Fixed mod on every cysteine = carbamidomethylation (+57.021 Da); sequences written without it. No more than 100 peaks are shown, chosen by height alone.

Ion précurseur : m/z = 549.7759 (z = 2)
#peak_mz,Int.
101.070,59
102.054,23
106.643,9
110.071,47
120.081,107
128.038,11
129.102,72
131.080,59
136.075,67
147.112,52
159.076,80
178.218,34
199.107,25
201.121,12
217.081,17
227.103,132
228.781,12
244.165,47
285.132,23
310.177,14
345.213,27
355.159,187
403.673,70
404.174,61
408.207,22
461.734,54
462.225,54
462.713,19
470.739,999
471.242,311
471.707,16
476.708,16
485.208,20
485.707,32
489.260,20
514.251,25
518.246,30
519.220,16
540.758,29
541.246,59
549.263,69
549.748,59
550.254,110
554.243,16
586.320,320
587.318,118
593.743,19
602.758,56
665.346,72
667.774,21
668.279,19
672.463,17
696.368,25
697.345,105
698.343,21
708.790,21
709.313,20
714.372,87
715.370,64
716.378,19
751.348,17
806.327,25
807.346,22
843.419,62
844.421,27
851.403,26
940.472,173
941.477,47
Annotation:
- 101.070: Imm-Q
- 102.054: Imm-E
- 129.102: y1-H2O
- 131.080: a2
- 147.112: y1
- 159.076: b2
- 199.107: int. PT
- 227.103: int. PE
- 345.213: y3
- 355.159: int. PEQ
- 461.734: y9-H2O++
- 462.225: y9-NH3++
- 470.739: y9++
- 471.242: y9++ M+1
- 489.260: y5
- 514.251: y10++
- 586.320: y6
- 587.318: y6 M+1
- 696.368: y7-H2O
- 697.345: y7-NH3
- 698.343: y7-NH3 M+1
- 714.372: y7
- 715.370: y7 M+1
- 716.378: y7 M+2
- 843.419: y8
- 844.421: y8 M+1
- 940.472: y9
- 941.477: y9 M+1
Peptide matches:
1. ASPEQPGSPTK (prob. 99%)
Formula: C46H75N13O18
Error: +1.8 ppm
Backbone bonds with an ion: 8 of 10
Neutral mass: 1097.537 Da
Order not shown by the fragments: G7-S8, P9-T10

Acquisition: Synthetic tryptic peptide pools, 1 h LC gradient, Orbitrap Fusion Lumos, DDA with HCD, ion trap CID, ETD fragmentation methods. Conditions of this sample: run type: standard; material: synthetic tryptic peptide pool. Fragmentation by HCD. Origin: chemical peptide synthesis.